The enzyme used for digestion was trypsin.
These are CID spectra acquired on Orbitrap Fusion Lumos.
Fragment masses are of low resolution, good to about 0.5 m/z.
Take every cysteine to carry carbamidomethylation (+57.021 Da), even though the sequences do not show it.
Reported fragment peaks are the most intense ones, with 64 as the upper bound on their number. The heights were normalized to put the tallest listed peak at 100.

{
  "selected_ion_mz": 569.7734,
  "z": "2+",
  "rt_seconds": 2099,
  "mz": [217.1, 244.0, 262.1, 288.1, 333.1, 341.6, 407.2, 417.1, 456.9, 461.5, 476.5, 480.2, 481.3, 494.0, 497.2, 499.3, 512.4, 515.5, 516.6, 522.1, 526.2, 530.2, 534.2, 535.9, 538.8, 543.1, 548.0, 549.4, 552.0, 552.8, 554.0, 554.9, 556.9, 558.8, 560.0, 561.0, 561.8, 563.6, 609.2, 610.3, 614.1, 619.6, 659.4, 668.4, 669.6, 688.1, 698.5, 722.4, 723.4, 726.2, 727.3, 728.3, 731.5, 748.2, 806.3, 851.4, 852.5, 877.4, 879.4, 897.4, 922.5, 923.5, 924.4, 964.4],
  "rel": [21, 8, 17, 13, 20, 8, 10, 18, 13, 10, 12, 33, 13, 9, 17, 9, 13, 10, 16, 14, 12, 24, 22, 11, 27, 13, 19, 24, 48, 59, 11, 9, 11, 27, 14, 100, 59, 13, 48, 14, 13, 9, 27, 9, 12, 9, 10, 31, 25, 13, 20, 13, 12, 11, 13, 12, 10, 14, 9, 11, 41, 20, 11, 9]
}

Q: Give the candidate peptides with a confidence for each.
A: SEAELEFASR (near certain, 99%)

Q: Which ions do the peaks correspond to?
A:
262.1: y2
333.1: y3
480.2: y4
609.2: y5
722.4: y6
851.4: y7
922.5: y8
217.1: b2
288.1: b3
417.1: b4
530.2: b5
806.3: b7
877.4: b8
964.4: b9
561.0: p-18^2+
481.3: y4 isotope
610.3: y5 isotope
923.5: y8 isotope

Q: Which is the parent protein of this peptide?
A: Dystrophin (Dmd, P11531), residues 1119 to 1128; it is shared, with other genes numbering 1.

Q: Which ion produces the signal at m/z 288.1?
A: Ion: b3. m/z: 288.1. Corresponds to the first 3 residues (SEA), charge 1+.